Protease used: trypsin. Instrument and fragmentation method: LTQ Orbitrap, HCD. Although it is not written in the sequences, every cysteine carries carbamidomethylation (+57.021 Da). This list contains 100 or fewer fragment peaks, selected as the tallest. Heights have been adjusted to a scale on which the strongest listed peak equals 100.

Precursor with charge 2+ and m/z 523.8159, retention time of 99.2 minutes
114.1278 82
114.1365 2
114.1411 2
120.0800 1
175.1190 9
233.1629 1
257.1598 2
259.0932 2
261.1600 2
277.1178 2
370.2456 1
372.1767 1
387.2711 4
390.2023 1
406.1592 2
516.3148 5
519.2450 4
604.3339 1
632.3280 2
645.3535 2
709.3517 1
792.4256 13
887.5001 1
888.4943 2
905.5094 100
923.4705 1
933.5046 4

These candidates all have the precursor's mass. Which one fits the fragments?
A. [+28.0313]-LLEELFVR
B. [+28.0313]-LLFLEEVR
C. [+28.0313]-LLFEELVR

Option: C; peptide: [+28.0313]-LLFEELVR. b and y ions that find a matching peak: 3 for A, 4 for B and 6 for C.

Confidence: 90%
Annotation: 114.1278 (a1), 120.0800 (imm(F)), 175.1190 (y1), 233.1629 (int. LF-CO), 257.1598 (y2-NH3), 259.0932 (int. EE), 261.1600 (int. LF), 277.1178 (int. FE), 370.2456 (y3-NH3), 372.1767 (int. EEL), 387.2711 (y3), 390.2023 (int. LFE), 406.1592 (int. FEE), 516.3148 (y4), 519.2450 (int. LFEE), 645.3535 (y5), 792.4256 (y6), 887.5001 (y7-H2O), 905.5094 (y7)